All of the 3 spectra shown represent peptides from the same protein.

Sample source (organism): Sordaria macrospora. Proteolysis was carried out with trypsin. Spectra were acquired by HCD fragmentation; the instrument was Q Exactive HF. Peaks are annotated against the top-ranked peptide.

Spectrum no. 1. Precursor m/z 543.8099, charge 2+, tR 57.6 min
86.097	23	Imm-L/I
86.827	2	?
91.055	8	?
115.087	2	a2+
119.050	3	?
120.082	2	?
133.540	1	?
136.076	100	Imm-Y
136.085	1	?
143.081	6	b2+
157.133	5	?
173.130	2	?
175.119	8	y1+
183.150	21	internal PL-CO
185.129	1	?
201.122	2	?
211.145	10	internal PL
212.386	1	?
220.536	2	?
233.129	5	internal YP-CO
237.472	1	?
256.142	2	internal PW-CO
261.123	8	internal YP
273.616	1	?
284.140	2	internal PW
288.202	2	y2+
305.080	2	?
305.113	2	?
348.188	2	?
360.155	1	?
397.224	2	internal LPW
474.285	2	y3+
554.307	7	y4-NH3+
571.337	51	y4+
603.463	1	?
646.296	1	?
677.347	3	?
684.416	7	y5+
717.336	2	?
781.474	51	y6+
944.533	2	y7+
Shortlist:
- AAYPLPWLR [secure, 99%]

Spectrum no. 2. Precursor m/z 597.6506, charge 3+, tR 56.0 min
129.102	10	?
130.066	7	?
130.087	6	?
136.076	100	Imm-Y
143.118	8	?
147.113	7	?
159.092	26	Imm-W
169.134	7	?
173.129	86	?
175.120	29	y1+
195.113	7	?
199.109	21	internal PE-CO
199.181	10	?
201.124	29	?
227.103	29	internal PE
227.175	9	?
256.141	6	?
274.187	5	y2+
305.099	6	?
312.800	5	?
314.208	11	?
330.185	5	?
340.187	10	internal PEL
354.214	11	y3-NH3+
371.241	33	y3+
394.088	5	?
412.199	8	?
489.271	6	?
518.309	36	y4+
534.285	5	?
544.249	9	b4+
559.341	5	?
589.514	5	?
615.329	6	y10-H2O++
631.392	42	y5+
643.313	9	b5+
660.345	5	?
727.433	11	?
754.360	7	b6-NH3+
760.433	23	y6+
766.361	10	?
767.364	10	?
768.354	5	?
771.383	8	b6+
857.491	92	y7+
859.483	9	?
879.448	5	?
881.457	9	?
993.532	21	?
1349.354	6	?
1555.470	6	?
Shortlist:
- KNDWVQYPELFPVR [probable, 90%]

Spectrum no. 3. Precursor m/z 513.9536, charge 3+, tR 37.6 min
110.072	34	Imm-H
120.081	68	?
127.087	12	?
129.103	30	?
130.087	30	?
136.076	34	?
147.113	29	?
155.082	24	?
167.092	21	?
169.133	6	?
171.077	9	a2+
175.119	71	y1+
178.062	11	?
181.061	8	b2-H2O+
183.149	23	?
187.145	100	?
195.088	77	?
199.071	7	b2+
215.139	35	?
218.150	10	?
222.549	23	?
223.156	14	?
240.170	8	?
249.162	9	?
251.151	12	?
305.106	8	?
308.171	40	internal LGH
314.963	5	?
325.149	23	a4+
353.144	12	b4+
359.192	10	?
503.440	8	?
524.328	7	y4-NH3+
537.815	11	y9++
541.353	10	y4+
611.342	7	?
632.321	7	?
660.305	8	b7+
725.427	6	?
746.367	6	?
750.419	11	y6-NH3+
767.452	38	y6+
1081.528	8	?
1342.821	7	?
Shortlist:
- (pyro)-QSGPLGHLPEPLRR [secure, 99%]

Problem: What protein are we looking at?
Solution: Glycine cleavage system P protein (SMACR_05995, A0A8S8ZUT7).

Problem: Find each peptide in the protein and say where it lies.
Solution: KNDWVQYPELFPVR (65-78), QSGPLGHLPEPLRR (553-566), AAYPLPWLR (1022-1030).

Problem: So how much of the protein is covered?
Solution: They account for 37 of the protein's 1071 residues (3%).